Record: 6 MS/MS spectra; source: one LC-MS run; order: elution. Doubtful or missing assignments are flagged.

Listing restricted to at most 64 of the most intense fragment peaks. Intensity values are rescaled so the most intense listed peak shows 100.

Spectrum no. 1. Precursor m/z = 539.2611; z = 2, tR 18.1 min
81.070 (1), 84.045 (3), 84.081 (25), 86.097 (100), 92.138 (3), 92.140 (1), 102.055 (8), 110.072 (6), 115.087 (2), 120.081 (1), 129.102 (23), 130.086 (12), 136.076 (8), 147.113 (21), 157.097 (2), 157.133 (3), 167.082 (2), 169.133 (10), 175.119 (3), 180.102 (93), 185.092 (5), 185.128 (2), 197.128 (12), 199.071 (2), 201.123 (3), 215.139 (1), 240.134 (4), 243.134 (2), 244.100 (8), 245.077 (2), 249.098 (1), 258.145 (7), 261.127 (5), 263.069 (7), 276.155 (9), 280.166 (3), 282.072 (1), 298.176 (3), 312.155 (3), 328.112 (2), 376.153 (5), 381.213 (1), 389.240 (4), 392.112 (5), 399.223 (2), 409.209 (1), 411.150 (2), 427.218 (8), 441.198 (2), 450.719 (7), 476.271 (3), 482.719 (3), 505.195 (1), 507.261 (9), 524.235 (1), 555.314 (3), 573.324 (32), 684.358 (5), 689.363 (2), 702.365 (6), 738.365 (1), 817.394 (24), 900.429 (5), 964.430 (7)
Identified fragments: 147.113 [y1+ +K] | 276.155 [y2+ +E] | 389.240 [y3+ +L] | 476.271 [y4+ +S] | 573.324 [y5+ +P] | 702.365 [y6+ +E] | 817.394 [y7+ +D] | 964.430 [y8+ +M(+15.99)] | 482.719 [y8++] | 261.127 [b2+ +LM(+15.99)] | 376.153 [b3+ +D] | 505.195 [b4+ +E] | 129.102 [y1-H2O+] | 130.086 [y1-NH3+] | 258.145 [y2-H2O+] | 555.314 [y5-H2O+] | 684.358 [y6-H2O+] | 900.429 [y8-CH4SO+] | 450.719 [y8-CH4SO++] | 197.128 [b2-CH4SO+] | 312.155 [b3-CH4SO+] | 441.198 [b4-CH4SO+] | 738.365 [b7-CH4SO+] | 507.261 [p-CH4SO++] | 157.097 [internal PS-CO] | 167.082 [internal PS-H2O] | 185.092 [internal PS] | 201.123 [internal SL] | 215.139 [internal LE-CO] | 243.134 [internal LE] | 245.077 [internal DE] | 263.069 [internal M(+15.99)D] | 280.166 [internal PSL-H2O] | 298.176 [internal PSL] | 392.112 [internal M(+15.99)DE] | 427.218 [internal EPSL] | 84.045 [Imm-E-H2O] | 84.081 [Imm-K-NH3] | 86.097 [Imm-L/I] | 102.055 [Imm-E]
Interpretation: LM(+15.99)DEPSLEK - 99%
Mods: oxidation on M2
Calculated mass: 1076.5060 Da
Bonds covered: 8 of 8
Taxon: Acetivibrio thermocellus
Order not fixed by the main ion series: none

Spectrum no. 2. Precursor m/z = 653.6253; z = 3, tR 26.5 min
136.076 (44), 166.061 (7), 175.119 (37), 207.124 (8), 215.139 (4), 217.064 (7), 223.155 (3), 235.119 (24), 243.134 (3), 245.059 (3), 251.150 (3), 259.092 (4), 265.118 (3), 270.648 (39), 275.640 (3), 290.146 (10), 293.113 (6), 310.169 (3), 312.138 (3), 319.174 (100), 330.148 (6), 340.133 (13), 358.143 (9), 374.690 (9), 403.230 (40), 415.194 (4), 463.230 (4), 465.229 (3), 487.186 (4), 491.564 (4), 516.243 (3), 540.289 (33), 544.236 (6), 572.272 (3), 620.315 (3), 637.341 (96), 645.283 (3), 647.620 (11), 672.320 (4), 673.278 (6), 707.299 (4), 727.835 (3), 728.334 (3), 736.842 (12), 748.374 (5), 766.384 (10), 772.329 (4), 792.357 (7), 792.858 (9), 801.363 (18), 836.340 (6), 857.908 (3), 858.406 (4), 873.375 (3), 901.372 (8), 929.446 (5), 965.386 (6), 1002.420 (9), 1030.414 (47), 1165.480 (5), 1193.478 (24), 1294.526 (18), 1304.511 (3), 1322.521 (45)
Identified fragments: 175.119 [y1+ +R] | 290.146 [y2+ +D] | 403.230 [y3+ +I] | 540.289 [y4+ +H] | 270.648 [y4++] | 637.341 [y5+ +P] | 319.174 [y5++] | 766.384 [y6+ +E] | 929.446 [y7+ +Y] | 465.229 [y7++] | 672.320 [y10++ +REE] | 736.842 [y11++ +E] | 801.363 [y12++ +E] | 857.908 [y13++ +I] | 572.272 [y13+++] | 245.059 [b2+ +C(+39.99)T] | 358.143 [b3+ +I] | 487.186 [b4+ +E] | 772.329 [b6+ +ER] | 901.372 [b7+ +E] | 1030.414 [b8+ +E] | 1193.478 [b9+ +Y] | 1322.521 [b10+ +E] | 620.315 [y5-NH3+] | 310.169 [y5-H2O++] | 748.374 [y6-H2O+] | 374.690 [y6-H2O++] | 727.835 [y11-H2O++] | 728.334 [y11-NH3++] | 792.357 [y12-H2O++] | 340.133 [b3-H2O+] | 1304.511 [b10-H2O+] | 217.064 [a2+] | 330.148 [a3+] | 873.375 [a7+] | 1002.420 [a8+] | 1165.480 [a9+] | 1294.526 [a10+] | 647.620 [p-H2O+++] | 207.124 [internal PH-CO] | 215.139 [internal TI] | 223.155 [internal HI-CO] | 235.119 [internal PH] | 243.134 [internal IE] | 251.150 [internal HI] | 259.092 [internal EE] | 265.118 [internal EY-CO] | 293.113 [internal EY] | 415.194 [internal EER] | 463.230 [internal PHID] | 544.236 [internal EERE] | 136.076 [Imm-Y] | 792.858 [y12-H2O++ 13C] | 858.406 [y13++ 13C]
Interpretation: C(+39.99)TIEEREEYEPHIDR - 75%

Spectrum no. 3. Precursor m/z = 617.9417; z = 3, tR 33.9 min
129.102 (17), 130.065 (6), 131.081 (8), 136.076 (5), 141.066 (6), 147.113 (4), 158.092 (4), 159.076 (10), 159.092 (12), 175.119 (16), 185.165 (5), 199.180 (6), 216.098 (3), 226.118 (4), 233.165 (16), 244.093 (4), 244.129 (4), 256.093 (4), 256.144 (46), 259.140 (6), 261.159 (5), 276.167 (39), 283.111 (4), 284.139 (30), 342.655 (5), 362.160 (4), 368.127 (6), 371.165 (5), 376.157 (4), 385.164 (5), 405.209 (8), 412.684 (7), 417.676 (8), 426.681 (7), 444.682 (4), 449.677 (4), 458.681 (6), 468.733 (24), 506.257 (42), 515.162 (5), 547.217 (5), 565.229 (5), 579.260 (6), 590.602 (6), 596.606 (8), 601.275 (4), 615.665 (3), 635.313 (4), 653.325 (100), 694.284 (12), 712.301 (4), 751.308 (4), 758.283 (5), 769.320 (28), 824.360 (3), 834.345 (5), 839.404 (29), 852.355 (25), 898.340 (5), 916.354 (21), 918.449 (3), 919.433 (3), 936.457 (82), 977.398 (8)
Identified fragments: 175.119 [y1+ +R] | 276.167 [y2+ +T] | 405.209 [y3+ +E] | 506.257 [y4+ +T] | 653.325 [y5+ +F] | 839.404 [y6+ +W] | 936.457 [y7+ +P] | 468.733 [y7++] | 159.076 [b2+ +GT] | 565.229 [b5+ +DKM(+31.99)] | 712.301 [b6+ +F] | 769.320 [b7+ +G] | 385.164 [b7++] | 916.354 [b8+ +M(+15.99)] | 458.681 [b8++] | 158.092 [y1-NH3+] | 259.140 [y2-NH3+] | 635.313 [y5-H2O+] | 918.449 [y7-H2O+] | 919.433 [y7-NH3+] | 141.066 [b2-H2O+] | 256.093 [b3-H2O+] | 547.217 [b5-H2O+] | 694.284 [b6-H2O+] | 751.308 [b7-H2O+] | 376.157 [b7-H2O++] | 852.355 [b8-CH4SO+] | 898.340 [b8-H2O+] | 449.677 [b8-H2O++] | 131.081 [a2+] | 596.606 [p-CH4SO+++] | 244.129 [internal DK] | 256.144 [internal PW-CO] | 284.139 [internal PW] | 368.127 [internal M(+31.99)FG] | 515.162 [internal M(+31.99)FGM(+15.99)] | 159.092 [Imm-W]
Interpretation: GTDKM(+31.99)FGM(+15.99)PWFTETR - 90%
Mods: dioxidation on M5 and oxidation on M8
Calculated mass: 1850.7968 Da
Bonds covered: 11 of 14
Taxon: Acetivibrio thermocellus
Order not fixed by the main ion series: G1-T2, D3-M5

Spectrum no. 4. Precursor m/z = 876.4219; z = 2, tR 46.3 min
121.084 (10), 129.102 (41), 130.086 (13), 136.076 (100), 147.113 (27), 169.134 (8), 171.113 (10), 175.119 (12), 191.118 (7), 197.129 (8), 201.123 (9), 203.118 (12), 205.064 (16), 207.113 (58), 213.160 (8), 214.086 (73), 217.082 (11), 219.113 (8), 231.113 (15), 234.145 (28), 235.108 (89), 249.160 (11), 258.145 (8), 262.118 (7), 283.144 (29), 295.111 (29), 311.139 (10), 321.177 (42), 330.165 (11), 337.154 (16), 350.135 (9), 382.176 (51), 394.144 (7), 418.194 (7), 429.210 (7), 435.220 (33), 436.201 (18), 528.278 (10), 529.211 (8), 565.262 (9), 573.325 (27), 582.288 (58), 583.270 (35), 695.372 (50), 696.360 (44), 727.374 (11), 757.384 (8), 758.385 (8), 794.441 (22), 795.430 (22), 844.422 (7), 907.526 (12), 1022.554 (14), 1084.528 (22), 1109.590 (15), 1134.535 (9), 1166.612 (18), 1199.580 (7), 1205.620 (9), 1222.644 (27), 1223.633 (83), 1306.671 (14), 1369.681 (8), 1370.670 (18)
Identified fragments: 147.113 [y1+ +K] | 234.145 [y2+ +S] | 321.177 [y3+ +S] | 435.220 [y4+ +N] | 582.288 [y5+ +F] | 695.372 [y6+ +I] | 794.441 [y7+ +V] | 907.526 [y8+ +L] | 1022.554 [y9+ +N(+0.98)] | 1109.590 [y10+ +S] | 1166.612 [y11+ +G] | 1223.633 [y12+ +G] | 1370.670 [y13+ +M(+15.99)] | 235.108 [b2+ +YA] | 382.176 [b3+ +F] | 529.211 [b4+ +M(+15.99)] | 129.102 [y1-H2O+] | 130.086 [y1-NH3+] | 418.194 [y4-NH3+] | 565.262 [y5-NH3+] | 1205.620 [y12-H2O+] | 1306.671 [y13-CH4SO+] | 207.113 [a2+] | 844.422 [p-CH4SO++] | 191.118 [internal AF-CO] | 205.064 [internal M(+15.99)G] | 213.160 [internal LV] | 219.113 [internal AF] | 262.118 [internal FN] | 295.111 [internal FM(+15.99)] | 136.076 [Imm-Y]
Interpretation: YAFM(+15.99)GGSN(+0.98)LVIFNSSK - 99%
Mods: oxidation on M4 and deamidation on N8
Calculated mass: 1750.8236 Da
Bonds covered: 14 of 15
Taxon: Acetivibrio thermocellus
Order not fixed by the main ion series: Y1-A2

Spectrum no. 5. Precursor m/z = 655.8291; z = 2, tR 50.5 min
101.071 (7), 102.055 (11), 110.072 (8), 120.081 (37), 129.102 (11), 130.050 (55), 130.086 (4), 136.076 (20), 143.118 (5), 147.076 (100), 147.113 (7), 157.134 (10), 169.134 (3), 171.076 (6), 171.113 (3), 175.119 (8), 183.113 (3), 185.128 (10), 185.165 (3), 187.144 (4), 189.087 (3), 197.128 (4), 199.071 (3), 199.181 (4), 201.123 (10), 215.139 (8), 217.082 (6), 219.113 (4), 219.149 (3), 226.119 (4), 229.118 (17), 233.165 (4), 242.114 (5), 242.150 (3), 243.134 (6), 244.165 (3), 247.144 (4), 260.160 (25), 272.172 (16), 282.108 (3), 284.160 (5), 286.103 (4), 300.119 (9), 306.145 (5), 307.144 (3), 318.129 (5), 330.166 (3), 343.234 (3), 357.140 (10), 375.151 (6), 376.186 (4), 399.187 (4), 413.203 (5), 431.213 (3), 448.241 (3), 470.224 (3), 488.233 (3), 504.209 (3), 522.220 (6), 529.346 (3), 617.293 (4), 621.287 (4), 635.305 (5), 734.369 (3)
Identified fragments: 147.076 [y1+ +Q] | 260.160 [y2+ +L] | 448.241 [y4+ +ST] | 229.118 [b2+ +ID] | 330.166 [b3+ +T] | 488.233 [b5+ +SA] | 635.305 [b6+ +F] | 734.369 [b7+ +V] | 130.050 [y1-NH3+] | 242.150 [y2-H2O+] | 243.134 [y2-NH3+] | 431.213 [y4-NH3+] | 399.187 [b4-H2O+] | 470.224 [b5-H2O+] | 617.293 [b6-H2O+] | 201.123 [a2+] | 171.076 [internal TS-H2O] | 187.144 [internal TL-CO] | 189.087 [internal TS] | 197.128 [internal TL-H2O] | 199.071 [internal DT-H2O] | 215.139 [internal TL] | 217.082 [internal DT] | 219.113 [internal AF] | 219.149 [internal FV-CO] | 247.144 [internal FV] | 300.119 [internal EST-H2O] | 306.145 [internal SAF] | 318.129 [internal EST] | 375.151 [internal DTSA] | 376.186 [internal FVE] | 101.071 [Imm-Q] | 102.055 [Imm-E] | 120.081 [Imm-F]
Interpretation: IDTSAFVESTLQ - 99%
Mods: none
Calculated mass: 1309.6402 Da
Bonds covered: 8 of 11
Taxon: Acetivibrio thermocellus
Order not fixed by the main ion series: I1-D2, S4-A5, S9-T10

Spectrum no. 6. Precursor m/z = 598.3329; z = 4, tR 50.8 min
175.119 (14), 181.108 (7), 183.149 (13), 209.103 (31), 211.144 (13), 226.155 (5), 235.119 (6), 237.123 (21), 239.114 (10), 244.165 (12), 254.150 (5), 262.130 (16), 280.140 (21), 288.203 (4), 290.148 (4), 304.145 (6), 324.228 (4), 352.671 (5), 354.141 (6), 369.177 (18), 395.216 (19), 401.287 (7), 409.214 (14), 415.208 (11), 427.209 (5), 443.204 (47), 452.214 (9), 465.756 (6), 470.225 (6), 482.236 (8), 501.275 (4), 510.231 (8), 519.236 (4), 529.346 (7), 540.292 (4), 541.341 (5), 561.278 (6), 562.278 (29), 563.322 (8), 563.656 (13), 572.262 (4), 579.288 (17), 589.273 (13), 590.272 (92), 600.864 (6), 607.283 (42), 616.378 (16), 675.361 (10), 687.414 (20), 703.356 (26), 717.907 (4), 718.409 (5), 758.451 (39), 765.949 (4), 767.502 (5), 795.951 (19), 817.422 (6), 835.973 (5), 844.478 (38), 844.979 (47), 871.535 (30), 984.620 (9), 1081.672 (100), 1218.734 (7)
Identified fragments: 175.119 [y1+ +R] | 288.203 [y2+ +L] | 401.287 [y3+ +L] | 529.346 [y4+ +Q] | 616.378 [y5+ +S] | 687.414 [y6+ +A] | 758.451 [y7+ +A] | 871.535 [y8+ +I] | 984.620 [y9+ +L] | 1081.672 [y10+ +P] | 541.341 [y10++] | 1218.734 [y11+ +H] | 717.907 [y13++ +DT] | 795.951 [y15++ +GV] | 844.478 [y16++ +P] | 563.322 [y16+++] | 209.103 [b2+ +HA] | 280.140 [b3+ +A] | 443.204 [b4+ +Y] | 590.272 [b5+ +F] | 703.356 [b6+ +L] | 600.864 [y11-H2O++] | 262.130 [b3-H2O+] | 572.262 [b5-H2O+] | 181.108 [a2+] | 415.208 [a4+] | 562.278 [a5+] | 675.361 [a6+] | 183.149 [internal LP-CO] | 211.144 [internal LP] | 235.119 [internal HP] | 239.114 [internal TH] | 254.150 [internal PGV] | 324.228 [internal PLI] | 354.141 [internal DTH] | 369.177 [internal PGVD] | 470.225 [internal PGVDT] | 607.283 [internal PGVDTH] | 563.656 [y16+++ 13C] | 718.409 [y13++ 13C] | 844.979 [y16++ 13C]
Interpretation: HAAYFLPGVDTHPLIAASQLLR - 75%

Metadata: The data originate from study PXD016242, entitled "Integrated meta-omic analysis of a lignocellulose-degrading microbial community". Conditions of this sample: organism: SEM1b microbial consortium (Ruminiclostridium thermocellum, Coprothermobacter proteolyticus, Methanothermobacter thermautotrophicus and others); material: cells from culture; medium: spruce cellulose medium; time: 23 h. Protease used: trypsin. Fragmentation was carried out by HCD, with Q Exactive as the instrument.